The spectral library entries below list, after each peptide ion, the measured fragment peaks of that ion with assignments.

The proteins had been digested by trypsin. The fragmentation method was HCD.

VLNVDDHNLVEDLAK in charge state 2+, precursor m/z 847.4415
x=99.059 y=37
x=112.484 y=52
x=117.594 y=45
x=121.534 y=54
x=129.101 y=238 y1-H2O
x=129.111 y=47
x=130.085 y=190 y1-NH3
x=140.729 y=53
x=147.112 y=443 y1
x=168.604 y=65
x=178.253 y=369
x=185.148 y=71
x=185.164 y=625 a2
x=186.123 y=243 int NV-CO
x=200.137 y=93 y2-H2O
x=201.122 y=76 y2-NH3
x=213.159 y=632 b2
x=214.118 y=154 int NV
x=218.149 y=724 y2
x=224.040 y=418
x=226.037 y=69
x=228.134 y=142 int LN
x=241.442 y=69
x=312.112 y=67
x=327.202 y=999 b3
x=331.234 y=459 y3
x=355.201 y=80
x=375.004 y=71
x=398.275 y=123 a4
x=426.272 y=123 b4
x=446.262 y=233 y4
x=482.169 y=85
x=539.326 y=145
x=575.301 y=421 y5
x=595.249 y=84
x=634.807 y=92 y11^2
x=674.372 y=202 y6
x=682.331 y=174 b12^2
x=682.824 y=102
x=684.342 y=289 y12^2
x=689.332 y=121
x=694.313 y=204
x=708.334 y=95
x=732.352 y=92 y13-H2O^2
x=732.851 y=182 y13-NH3^2
x=741.363 y=943 y13^2
x=765.392 y=106 b14-H2O^2
x=787.459 y=211 y7
x=793.385 y=231 b7
x=797.907 y=511 y14^2
x=803.399 y=218
x=808.360 y=141
x=823.354 y=168
x=829.933 y=121
x=838.431 y=250 precursor-H2O^2
x=838.931 y=388 precursor-NH3^2
x=839.421 y=180
x=901.498 y=490 y8
x=907.423 y=430 b8
x=918.462 y=110
x=919.476 y=224
x=938.372 y=118
x=943.467 y=103
x=1020.511 y=440 b9
x=1037.458 y=120
x=1038.556 y=419 y9
x=1039.547 y=160
x=1065.505 y=97
x=1066.545 y=104
x=1119.575 y=373 b10
x=1151.494 y=337
x=1153.583 y=241 y10
x=1248.616 y=216 b11
x=1264.583 y=169
x=1267.616 y=127
x=1268.610 y=930 y11
x=1346.635 y=119 b12-NH3
x=1363.647 y=695 b12
x=1367.669 y=244 y12
x=1468.728 y=97
x=1469.714 y=108
x=1476.736 y=257 b13
x=1481.723 y=403 y13
x=1547.772 y=220 b14
Confidence: confident

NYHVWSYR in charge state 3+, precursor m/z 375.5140
x=84.080 y=87
x=86.096 y=185
x=87.055 y=65 a1
x=88.039 y=36
x=101.071 y=30
x=102.055 y=48
x=102.520 y=26
x=110.071 y=252 H immonium
x=120.080 y=244
x=129.064 y=39
x=129.101 y=247
x=130.064 y=284
x=130.086 y=152
x=135.748 y=33
x=136.075 y=450 Y immonium
x=140.900 y=36
x=143.081 y=37
x=144.081 y=60
x=144.481 y=33
x=144.830 y=40
x=147.112 y=299
x=158.092 y=104 y1-NH3
x=159.091 y=369 W immonium
x=166.060 y=72
x=167.081 y=131
x=170.059 y=113
x=173.128 y=156
x=175.118 y=716 y1
x=178.255 y=84
x=184.073 y=40
x=185.072 y=38
x=185.091 y=93
x=185.129 y=47
x=187.085 y=55
x=197.127 y=65
x=199.180 y=67
x=201.122 y=143
x=209.139 y=122
x=211.105 y=50
x=213.086 y=154
x=213.107 y=54 y3^2
x=216.065 y=60
x=219.147 y=56
x=223.108 y=160
x=228.113 y=60
x=229.120 y=61
x=233.127 y=57
x=234.123 y=50
x=239.148 y=70
x=244.107 y=108
x=244.165 y=155
x=251.101 y=94
x=256.173 y=75
x=260.197 y=76
x=261.131 y=55
x=262.140 y=61
x=271.130 y=55
x=278.150 y=54
x=283.117 y=74
x=284.102 y=116
x=287.006 y=175
x=289.004 y=69
x=297.638 y=66 y4-NH3^2
x=298.634 y=300
x=301.129 y=265
x=311.113 y=125
x=317.128 y=70
x=319.640 y=227
x=321.155 y=117 y2-NH3
x=335.453 y=45
x=338.181 y=507 y2
x=341.123 y=106
x=342.110 y=70
x=350.455 y=48
x=353.124 y=156
x=356.134 y=129
x=357.067 y=391
x=358.211 y=67
x=359.066 y=147
x=359.136 y=95
x=369.224 y=78
x=370.142 y=51
x=381.119 y=370
x=408.190 y=53 y3-NH3
x=410.179 y=53
x=415.174 y=63 b3
x=425.214 y=999 y3
x=434.276 y=67
x=444.182 y=68
x=451.199 y=107
x=461.211 y=55
x=482.308 y=76
x=497.197 y=61
x=497.733 y=51
x=548.319 y=95
x=611.292 y=321 y4
x=710.358 y=276 y5
x=720.349 y=76
x=834.688 y=52
Confidence: confident

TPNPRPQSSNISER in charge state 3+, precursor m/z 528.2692
x=98.780 y=20
x=102.053 y=25 E immonium
x=114.099 y=24
x=117.965 y=28
x=120.099 y=26
x=124.247 y=28
x=126.203 y=29
x=126.898 y=27
x=129.101 y=87
x=134.921 y=29
x=136.074 y=62
x=143.579 y=29 y2-H2O^2
x=147.112 y=66
x=171.111 y=92 a2
x=175.117 y=87 y1
x=178.251 y=86
x=199.106 y=75 b2
x=212.100 y=132 int PN
x=391.189 y=50 y3
x=488.908 y=84
x=494.581 y=301 y13^3
x=510.253 y=61
x=512.199 y=54
x=519.252 y=54
x=634.277 y=68
x=635.820 y=999 y11^2
x=684.330 y=103 y12-NH3^2
x=692.840 y=689 y12^2
x=733.346 y=62
x=741.364 y=229 y13^2
x=792.382 y=61 y7
x=1017.483 y=69 y9
Confidence: confident

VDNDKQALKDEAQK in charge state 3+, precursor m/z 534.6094
x=108.367 y=27
x=109.619 y=31
x=118.416 y=31
x=129.101 y=186 y1-H2O
x=129.111 y=44
x=133.809 y=86
x=133.821 y=74
x=136.073 y=34
x=147.112 y=145 y1
x=154.575 y=39
x=161.624 y=40
x=169.096 y=50
x=175.118 y=404
x=178.248 y=87
x=178.263 y=64
x=187.107 y=64 a2
x=196.333 y=41
x=215.102 y=56 b2
x=219.112 y=128
x=235.107 y=55
x=247.107 y=158
x=255.107 y=103
x=272.134 y=371
x=288.196 y=42
x=317.298 y=47
x=337.326 y=41
x=359.693 y=47 y6^2
x=361.149 y=94
x=362.135 y=60
x=436.228 y=204
x=463.580 y=61
x=475.242 y=54
x=488.227 y=78
x=493.237 y=67
x=501.208 y=187
x=501.586 y=117 y13^3
x=501.921 y=139 y13^3 isotope
x=505.251 y=999
x=506.231 y=73
x=517.251 y=315
x=518.234 y=435
x=526.257 y=168
x=526.750 y=82
x=528.944 y=63
x=572.266 y=61 b5
x=590.281 y=82 y5
x=637.834 y=71
x=694.359 y=206 y12^2
x=718.370 y=114 y6
x=742.855 y=50
x=743.367 y=87 y13-NH3^2
x=751.873 y=377 y13^2
x=884.448 y=55 b8
x=902.491 y=59 y8
Confidence: confident